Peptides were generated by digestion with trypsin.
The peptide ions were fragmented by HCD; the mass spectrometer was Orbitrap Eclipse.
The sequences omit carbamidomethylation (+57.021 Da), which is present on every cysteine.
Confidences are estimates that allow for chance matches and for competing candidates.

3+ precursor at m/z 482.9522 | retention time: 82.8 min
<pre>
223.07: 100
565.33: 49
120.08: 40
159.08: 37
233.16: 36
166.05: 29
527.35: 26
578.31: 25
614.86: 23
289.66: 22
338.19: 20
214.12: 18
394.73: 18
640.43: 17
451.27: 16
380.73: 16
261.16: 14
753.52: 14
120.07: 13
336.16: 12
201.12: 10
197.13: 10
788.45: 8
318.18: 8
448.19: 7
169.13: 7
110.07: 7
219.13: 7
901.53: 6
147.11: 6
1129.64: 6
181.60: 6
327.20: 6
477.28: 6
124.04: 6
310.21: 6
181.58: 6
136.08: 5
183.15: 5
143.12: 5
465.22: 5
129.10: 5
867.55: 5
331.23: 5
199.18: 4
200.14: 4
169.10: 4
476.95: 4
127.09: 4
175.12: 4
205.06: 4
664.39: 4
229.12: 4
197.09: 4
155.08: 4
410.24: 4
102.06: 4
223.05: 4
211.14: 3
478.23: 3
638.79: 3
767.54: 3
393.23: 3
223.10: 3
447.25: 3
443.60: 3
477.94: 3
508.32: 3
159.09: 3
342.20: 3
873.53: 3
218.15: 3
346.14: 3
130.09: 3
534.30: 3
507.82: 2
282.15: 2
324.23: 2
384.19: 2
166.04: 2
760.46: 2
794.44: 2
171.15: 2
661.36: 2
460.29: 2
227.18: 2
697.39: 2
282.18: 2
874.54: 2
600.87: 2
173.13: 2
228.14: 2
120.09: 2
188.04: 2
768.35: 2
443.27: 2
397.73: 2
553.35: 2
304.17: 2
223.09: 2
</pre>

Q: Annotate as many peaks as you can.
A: 120.07 (y1); 219.13 (y2); 393.23 (b3); 578.31 (b5); 289.66 (b5^2); 338.19 (b6^2); 788.45 (b7); 394.73 (b7^2); 901.53 (b8); 451.27 (b8^2); 507.82 (b9^2); 1129.64 (b10); 565.33 (b10^2); 614.86 (b11^2); 664.39 (b12^2); 102.06 (y1-18); 201.12 (y2-18); 120.08 (b2-17^2); 447.25 (b4-17); 760.46 (a7); 476.95 (prec-18^3); 477.28 (prec-17^3); 342.20 (int(LID)); 110.07 (H immonium); 508.32 (b9^2+i)

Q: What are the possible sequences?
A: RVHANPLLIDVVT
Chance of being right: 99%

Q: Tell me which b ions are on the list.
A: b3, b5, b6, b7, b8, b9, b10, b11 and b12.

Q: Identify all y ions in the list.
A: y1 and y2.